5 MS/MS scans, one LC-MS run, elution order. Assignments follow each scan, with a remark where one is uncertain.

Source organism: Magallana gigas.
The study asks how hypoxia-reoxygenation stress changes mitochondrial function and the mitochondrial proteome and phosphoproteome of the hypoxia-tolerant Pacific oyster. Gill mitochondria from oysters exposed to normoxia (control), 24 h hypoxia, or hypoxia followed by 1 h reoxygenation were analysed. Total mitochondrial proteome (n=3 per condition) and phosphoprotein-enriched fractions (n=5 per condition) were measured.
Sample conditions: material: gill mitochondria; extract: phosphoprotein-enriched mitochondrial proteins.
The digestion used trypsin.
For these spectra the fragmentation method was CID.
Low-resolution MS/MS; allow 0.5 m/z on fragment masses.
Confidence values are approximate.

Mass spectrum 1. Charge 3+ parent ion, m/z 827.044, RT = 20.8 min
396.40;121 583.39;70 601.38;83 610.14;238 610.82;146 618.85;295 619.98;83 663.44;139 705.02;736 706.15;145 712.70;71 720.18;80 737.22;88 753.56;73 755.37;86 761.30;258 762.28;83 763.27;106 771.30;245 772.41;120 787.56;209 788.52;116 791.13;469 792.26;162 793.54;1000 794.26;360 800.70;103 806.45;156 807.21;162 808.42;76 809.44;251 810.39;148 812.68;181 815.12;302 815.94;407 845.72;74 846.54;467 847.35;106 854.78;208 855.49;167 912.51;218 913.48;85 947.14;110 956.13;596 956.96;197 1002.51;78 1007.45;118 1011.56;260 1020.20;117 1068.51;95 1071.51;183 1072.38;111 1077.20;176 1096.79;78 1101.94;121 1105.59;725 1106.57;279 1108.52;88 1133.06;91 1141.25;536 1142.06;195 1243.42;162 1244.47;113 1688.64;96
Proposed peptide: TPAGNQSDQGN[Deamidated]GDQTTDKSNTTIK (70%) or TPAGNQSDQ[Deamidated]GNGDQTTDKSNTTIK (20%)
The site of the modification is ambiguous.
Source protein: Mitochondria-eating protein C-terminal domain-containing protein (A0A8W8KSA7)
Protein's organism: Magallana gigas
Ion assignments under the best match:
396.40;121[y7^2+] 583.39;70[unassigned] 601.38;83[unassigned] 610.14;238[unassigned] 610.82;146[unassigned] 618.85;295[y11^2+] 619.98;83[unassigned] 663.44;139[y6] 705.02;736[y13^2+] 706.15;145[unassigned] 712.70;71[unassigned] 720.18;80[unassigned] 737.22;88[b15^2+ or y21^3+] 753.56;73[unassigned] 755.37;86[unassigned] 761.30;258[unassigned] 762.28;83[unassigned] 763.27;106[unassigned] 771.30;245[b8] 772.41;120[b8 13C] 787.56;209[unassigned] 788.52;116[unassigned] 791.13;469[y15^2+ or y7] 792.26;162[unassigned] 793.54;1000[y23^3+] 794.26;360[unassigned] 800.70;103[unassigned] 806.45;156[unassigned] 807.21;162[unassigned] 808.42;76[unassigned] 809.44;251[unassigned] 810.39;148[unassigned] 812.68;181[unassigned] 815.12;302[unassigned] 815.94;407[unassigned] 845.72;74[y16-H2O^2+] 846.54;467[unassigned] 847.35;106[unassigned] 854.78;208[y16^2+] 855.49;167[unassigned] 912.51;218[y17^2+] 913.48;85[unassigned] 947.14;110[unassigned] 956.13;596[y18^2+ or b10] 956.96;197[unassigned] 1002.51;78[unassigned] 1007.45;118[y9] 1011.56;260[unassigned] 1020.20;117[y19^2+] 1068.51;95[unassigned] 1071.51;183[b11] 1072.38;111[b11 13C] 1077.20;176[y20^2+] 1096.79;78[unassigned] 1101.94;121[unassigned] 1105.59;725[y21^2+] 1106.57;279[unassigned] 1108.52;88[y10] 1133.06;91[unassigned] 1141.25;536[y22^2+] 1142.06;195[unassigned] 1243.42;162[b13] 1244.47;113[b13 13C] 1688.64;96[b17]

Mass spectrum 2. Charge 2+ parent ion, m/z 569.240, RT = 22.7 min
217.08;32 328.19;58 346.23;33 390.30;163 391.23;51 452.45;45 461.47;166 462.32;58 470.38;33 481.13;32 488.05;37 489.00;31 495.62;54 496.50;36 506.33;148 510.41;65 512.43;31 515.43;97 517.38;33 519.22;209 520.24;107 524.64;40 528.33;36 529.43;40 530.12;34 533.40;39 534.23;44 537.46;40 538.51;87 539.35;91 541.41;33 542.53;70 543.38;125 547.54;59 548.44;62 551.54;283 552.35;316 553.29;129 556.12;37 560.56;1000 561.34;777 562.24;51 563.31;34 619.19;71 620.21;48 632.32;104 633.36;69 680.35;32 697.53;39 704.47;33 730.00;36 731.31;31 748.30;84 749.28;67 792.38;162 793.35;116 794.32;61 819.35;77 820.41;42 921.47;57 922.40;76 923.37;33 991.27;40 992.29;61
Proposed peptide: DTEC[Carbamidomethyl]IEN[Deamidated]GAK (95%)
Mods: carbamidomethylation on C4 and deamidation on N7
Molecular formula: C44H72N12O21S
Intensity explained: 37%
Cleavages seen: 5 of 9
Ion assignments:
217.08;32[b2] 328.19;58[b3-H2O] 346.23;33[b3] 390.30;163[y4] 391.23;51[y4 13C] 452.45;45[unassigned] 461.47;166[y8^2+] 462.32;58[unassigned] 470.38;33[unassigned] 481.13;32[unassigned] 488.05;37[unassigned] 489.00;31[unassigned] 495.62;54[unassigned] 496.50;36[unassigned] 506.33;148[b4] 510.41;65[unassigned] 512.43;31[unassigned] 515.43;97[unassigned] 517.38;33[unassigned] 519.22;209[y5] 520.24;107[unassigned] 524.64;40[unassigned] 528.33;36[unassigned] 529.43;40[unassigned] 530.12;34[unassigned] 533.40;39[unassigned] 534.23;44[unassigned] 537.46;40[unassigned] 538.51;87[unassigned] 539.35;91[unassigned] 541.41;33[unassigned] 542.53;70[unassigned] 543.38;125[unassigned] 547.54;59[unassigned] 548.44;62[unassigned] 551.54;283[unassigned] 552.35;316[unassigned] 553.29;129[unassigned] 556.12;37[unassigned] 560.56;1000[prec-H2O^2+] 561.34;777[unassigned] 562.24;51[unassigned] 563.31;34[unassigned] 619.19;71[b5] 620.21;48[unassigned] 632.32;104[y6] 633.36;69[unassigned] 680.35;32[unassigned] 697.53;39[unassigned] 704.47;33[unassigned] 730.00;36[unassigned] 731.31;31[unassigned] 748.30;84[b6] 749.28;67[unassigned] 792.38;162[y7] 793.35;116[unassigned] 794.32;61[unassigned] 819.35;77[unassigned] 820.41;42[unassigned] 921.47;57[y8] 922.40;76[unassigned] 923.37;33[unassigned] 991.27;40[unassigned] 992.29;61[unassigned]

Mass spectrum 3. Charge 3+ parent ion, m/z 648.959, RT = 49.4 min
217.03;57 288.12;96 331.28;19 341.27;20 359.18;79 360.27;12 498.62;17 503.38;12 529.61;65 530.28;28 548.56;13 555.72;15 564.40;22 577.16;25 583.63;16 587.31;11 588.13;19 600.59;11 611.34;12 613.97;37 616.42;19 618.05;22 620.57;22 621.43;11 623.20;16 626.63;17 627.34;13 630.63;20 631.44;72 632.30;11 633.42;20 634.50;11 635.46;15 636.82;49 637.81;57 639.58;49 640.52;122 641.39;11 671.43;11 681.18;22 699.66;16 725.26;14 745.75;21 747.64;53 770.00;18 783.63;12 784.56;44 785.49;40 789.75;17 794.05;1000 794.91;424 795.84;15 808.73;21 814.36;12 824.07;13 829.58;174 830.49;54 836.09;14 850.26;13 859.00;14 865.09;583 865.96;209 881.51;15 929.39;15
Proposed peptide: SEAAPQSFPSEC[Propionamide]PMHQK (70%)
Ion assignments:
217.03;57[b2] 288.12;96[b3] 331.28;19[unassigned] 341.27;20[unassigned] 359.18;79[b4] 360.27;12[b4 13C] 498.62;17[unassigned] 503.38;12[unassigned] 529.61;65[unassigned] 530.28;28[unassigned] 548.56;13[unassigned] 555.72;15[unassigned] 564.40;22[y9^2+] 577.16;25[y15^3+] 583.63;16[unassigned] 587.31;11[unassigned] 588.13;19[unassigned] 600.59;11[unassigned] 611.34;12[unassigned] 613.97;37[unassigned] 616.42;19[unassigned] 618.05;22[unassigned] 620.57;22[unassigned] 621.43;11[unassigned] 623.20;16[unassigned] 626.63;17[unassigned] 627.34;13[unassigned] 630.63;20[unassigned] 631.44;72[unassigned] 632.30;11[unassigned] 633.42;20[unassigned] 634.50;11[unassigned] 635.46;15[unassigned] 636.82;49[unassigned] 637.81;57[y10^2+] 639.58;49[unassigned] 640.52;122[y5] 641.39;11[y5 13C] 671.43;11[unassigned] 681.18;22[y11^2+] 699.66;16[unassigned] 725.26;14[unassigned] 745.75;21[unassigned] 747.64;53[unassigned] 770.00;18[unassigned] 783.63;12[unassigned] 784.56;44[unassigned] 785.49;40[unassigned] 789.75;17[unassigned] 794.05;1000[y13^2+] 794.91;424[unassigned] 795.84;15[unassigned] 808.73;21[unassigned] 814.36;12[unassigned] 824.07;13[unassigned] 829.58;174[y14^2+] 830.49;54[unassigned] 836.09;14[unassigned] 850.26;13[unassigned] 859.00;14[unassigned] 865.09;583[y15^2+] 865.96;209[unassigned] 881.51;15[unassigned] 929.39;15[unassigned]

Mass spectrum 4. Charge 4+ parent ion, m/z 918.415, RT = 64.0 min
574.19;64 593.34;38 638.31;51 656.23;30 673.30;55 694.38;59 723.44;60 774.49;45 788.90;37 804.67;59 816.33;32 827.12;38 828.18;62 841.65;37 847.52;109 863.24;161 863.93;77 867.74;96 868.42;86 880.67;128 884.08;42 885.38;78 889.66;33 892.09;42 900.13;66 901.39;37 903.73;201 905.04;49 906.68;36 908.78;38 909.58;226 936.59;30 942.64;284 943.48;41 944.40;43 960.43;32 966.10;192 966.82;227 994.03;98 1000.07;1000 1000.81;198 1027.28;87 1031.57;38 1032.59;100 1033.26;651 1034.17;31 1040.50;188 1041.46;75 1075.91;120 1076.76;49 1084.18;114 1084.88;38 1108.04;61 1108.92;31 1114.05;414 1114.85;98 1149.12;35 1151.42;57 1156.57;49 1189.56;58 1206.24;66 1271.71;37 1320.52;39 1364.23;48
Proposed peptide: DSQNEVTAVSVEDESPSQGHTQGHTETPEPVYSK at M+1 (85%)
Mods: none
Molecular formula: C152H233N43O63
Intensity explained: 49%
Cleavages seen: 11 of 33
Ion assignments:
574.19;64[b5] 593.34;38[y5] 638.31;51[unassigned] 656.23;30[unassigned] 673.30;55[b6] 694.38;59[unassigned] 723.44;60[unassigned] 774.49;45[b7] 788.90;37[unassigned] 804.67;59[unassigned] 816.33;32[unassigned] 827.12;38[unassigned] 828.18;62[unassigned] 841.65;37[unassigned] 847.52;109[y23^3+] 863.24;161[unassigned] 863.93;77[unassigned] 867.74;96[unassigned] 868.42;86[unassigned] 880.67;128[y24^3+] 884.08;42[unassigned] 885.38;78[unassigned] 889.66;33[unassigned] 892.09;42[unassigned] 900.13;66[unassigned] 901.39;37[unassigned] 903.73;201[unassigned] 905.04;49[unassigned] 906.68;36[unassigned] 908.78;38[unassigned] 909.58;226[y25^3+] 936.59;30[unassigned] 942.64;284[y26^3+] 943.48;41[unassigned] 944.40;43[b9] 960.43;32[unassigned] 966.10;192[unassigned] 966.82;227[unassigned] 994.03;98[unassigned] 1000.07;1000[y28^3+] 1000.81;198[unassigned] 1027.28;87[unassigned] 1031.57;38[unassigned] 1032.59;100[y9-NH3] 1033.26;651[y29^3+] 1034.17;31[unassigned] 1040.50;188[unassigned] 1041.46;75[unassigned] 1075.91;120[unassigned] 1076.76;49[unassigned] 1084.18;114[y20^2+] 1084.88;38[unassigned] 1108.04;61[unassigned] 1108.92;31[unassigned] 1114.05;414[y31^3+] 1114.85;98[unassigned] 1149.12;35[unassigned] 1151.42;57[unassigned] 1156.57;49[unassigned] 1189.56;58[unassigned] 1206.24;66[y22^2+] 1271.71;37[unassigned] 1320.52;39[unassigned] 1364.23;48[unassigned]

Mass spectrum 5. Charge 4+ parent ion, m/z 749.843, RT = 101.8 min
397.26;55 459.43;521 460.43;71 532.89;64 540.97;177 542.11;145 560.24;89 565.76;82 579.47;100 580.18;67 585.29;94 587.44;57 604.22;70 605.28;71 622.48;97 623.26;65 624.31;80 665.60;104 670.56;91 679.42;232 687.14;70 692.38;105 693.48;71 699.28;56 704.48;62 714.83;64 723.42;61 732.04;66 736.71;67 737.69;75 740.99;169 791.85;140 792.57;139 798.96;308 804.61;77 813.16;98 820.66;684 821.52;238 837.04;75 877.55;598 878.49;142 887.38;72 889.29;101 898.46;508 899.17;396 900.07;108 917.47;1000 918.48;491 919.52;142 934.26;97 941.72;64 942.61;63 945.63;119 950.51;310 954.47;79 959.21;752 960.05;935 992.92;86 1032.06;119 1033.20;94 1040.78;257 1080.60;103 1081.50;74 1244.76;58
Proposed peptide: C[Carbamidomethyl]EGE[Methyl]NPADKDNIGPIEYYPQGGFHFK (35%) or C[Carbamidomethyl]E[Methyl]GENPADKDNIGPIEYYPQGGFHFK (35%) or C[Carbamidomethyl]EGENPAD[Methyl]KDNIGPIEYYPQGGFHFK (10%)
The site of the modification is ambiguous.
Ion assignments under the best match:
397.26;55[unassigned] 459.43;521[y8^2+] 460.43;71[unassigned] 532.89;64[unassigned] 540.97;177[y9^2+] 542.11;145[unassigned] 560.24;89[y4-H2O] 565.76;82[b10^2+] 579.47;100[unassigned] 580.18;67[unassigned] 585.29;94[y15^3+] 587.44;57[unassigned] 604.22;70[b5] 605.28;71[unassigned] 622.48;97[y10^2+] 623.26;65[unassigned] 624.31;80[unassigned] 665.60;104[unassigned] 670.56;91[unassigned] 679.42;232[b12^2+] 687.14;70[unassigned] 692.38;105[y6] 693.48;71[unassigned] 699.28;56[unassigned] 704.48;62[unassigned] 714.83;64[unassigned] 723.42;61[unassigned] 732.04;66[unassigned] 736.71;67[unassigned] 737.69;75[unassigned] 740.99;169[unassigned] 791.85;140[y13^2+] 792.57;139[unassigned] 798.96;308[unassigned] 804.61;77[unassigned] 813.16;98[b15^2+] 820.66;684[y14^2+ or y7] 821.52;238[unassigned] 837.04;75[unassigned] 877.55;598[unassigned] 878.49;142[unassigned] 887.38;72[b8] 889.29;101[unassigned] 898.46;508[unassigned] 899.17;396[unassigned] 900.07;108[unassigned] 917.47;1000[y8] 918.48;491[y8 13C] 919.52;142[unassigned] 934.26;97[y16^2+] 941.72;64[unassigned] 942.61;63[unassigned] 945.63;119[unassigned] 950.51;310[unassigned] 954.47;79[unassigned] 959.21;752[b17^2+] 960.05;935[unassigned] 992.92;86[unassigned] 1032.06;119[unassigned] 1033.20;94[unassigned] 1040.78;257[b18^2+] 1080.60;103[y9] 1081.50;74[y9 13C] 1244.76;58[unassigned]